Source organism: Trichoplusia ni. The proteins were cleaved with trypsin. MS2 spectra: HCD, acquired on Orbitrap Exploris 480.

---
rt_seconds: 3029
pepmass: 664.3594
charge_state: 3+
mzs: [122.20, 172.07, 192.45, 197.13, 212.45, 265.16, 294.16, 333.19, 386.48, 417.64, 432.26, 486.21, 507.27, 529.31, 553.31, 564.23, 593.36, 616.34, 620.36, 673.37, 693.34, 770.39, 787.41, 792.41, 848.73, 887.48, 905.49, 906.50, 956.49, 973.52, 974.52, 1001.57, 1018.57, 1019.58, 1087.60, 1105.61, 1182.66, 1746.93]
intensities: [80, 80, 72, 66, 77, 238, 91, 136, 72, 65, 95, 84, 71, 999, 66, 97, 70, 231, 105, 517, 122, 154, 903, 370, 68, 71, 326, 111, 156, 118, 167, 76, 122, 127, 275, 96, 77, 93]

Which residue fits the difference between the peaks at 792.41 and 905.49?
Delta = 113.08; match: leucine or isoleucine (L/I) (residue mass 113.08).

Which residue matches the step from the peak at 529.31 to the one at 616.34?
gap=87.03; residue=serine (S); residue mass=87.03

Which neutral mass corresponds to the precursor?
M = (m/z − 1.00728) × 3 = 1990.056 Da.

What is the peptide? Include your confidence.
DGINVGHVLLSVNGSPVTGR, confident, 99%

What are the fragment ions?
172.07 (int. NG) | 197.13 (int. PV) | 265.16 (y5^2) | 294.16 (int. VGH) | 333.19 (y3) | 432.26 (y4) | 529.31 (y5) | 553.31 (b11^2) | 616.34 (y6) | 673.37 (y7) | 693.34 (b7) | 770.39 (y8-NH3) | 787.41 (y8) | 792.41 (b8) | 887.48 (b9-H2O) | 905.49 (b9) | 956.49 (y10-NH3) | 973.52 (y10) | 1018.57 (b10) | 1019.58 (b10+i) | 1087.60 (b11-H2O) | 1105.61 (b11) | 1182.66 (y12-NH3)

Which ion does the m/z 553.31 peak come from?
Identity of m/z 553.31: b11^2 - the first 11 residues (DGINVGHVLLS), charge 2+.